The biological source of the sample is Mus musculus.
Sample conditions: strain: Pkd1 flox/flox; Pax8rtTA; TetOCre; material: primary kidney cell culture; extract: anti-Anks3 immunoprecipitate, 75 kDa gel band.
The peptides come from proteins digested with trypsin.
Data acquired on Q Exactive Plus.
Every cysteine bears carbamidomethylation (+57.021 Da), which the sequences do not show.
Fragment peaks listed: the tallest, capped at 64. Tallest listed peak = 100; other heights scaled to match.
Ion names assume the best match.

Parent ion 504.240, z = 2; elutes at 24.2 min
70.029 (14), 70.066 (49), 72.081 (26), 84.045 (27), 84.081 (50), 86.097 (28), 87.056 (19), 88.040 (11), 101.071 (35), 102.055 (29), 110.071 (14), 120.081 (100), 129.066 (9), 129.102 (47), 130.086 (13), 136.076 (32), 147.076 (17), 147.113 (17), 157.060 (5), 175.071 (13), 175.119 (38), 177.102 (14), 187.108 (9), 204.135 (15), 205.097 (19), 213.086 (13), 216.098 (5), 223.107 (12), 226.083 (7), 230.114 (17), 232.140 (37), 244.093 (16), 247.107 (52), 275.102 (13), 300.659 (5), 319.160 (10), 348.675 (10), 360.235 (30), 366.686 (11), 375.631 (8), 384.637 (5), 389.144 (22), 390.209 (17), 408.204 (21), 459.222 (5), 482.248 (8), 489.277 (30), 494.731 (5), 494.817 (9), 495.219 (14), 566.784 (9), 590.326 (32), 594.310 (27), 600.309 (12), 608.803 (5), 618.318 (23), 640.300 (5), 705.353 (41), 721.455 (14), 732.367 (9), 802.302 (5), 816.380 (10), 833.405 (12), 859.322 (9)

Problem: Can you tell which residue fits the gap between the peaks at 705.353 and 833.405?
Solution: They sit 128.052 apart, and that matches glutamine (Q) (residue mass 128.059).

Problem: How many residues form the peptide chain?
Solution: Peptide length = 9 residues.

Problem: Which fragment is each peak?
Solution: 175.119: y1 +R, 390.209: y3 +NT, 590.326: y5 +SL, 705.353: y6 +D, 833.405: y7 +Q, 175.071: b2 +SS, 816.380: y7-NH3, 408.204: y7-H2O 2+, 157.060: b2-H2O, 147.076: a2, 84.045: immonium Q-NH3, 86.097: immonium L/I, 87.056: immonium N, 88.040: immonium D, 101.071: immonium Q

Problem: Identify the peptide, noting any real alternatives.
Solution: SSQDSLNTR, firm

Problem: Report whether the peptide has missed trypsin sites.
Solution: No missed sites.

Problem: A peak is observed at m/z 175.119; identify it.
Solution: m/z 175.119, ion y1, the last residue (R), charge 1+.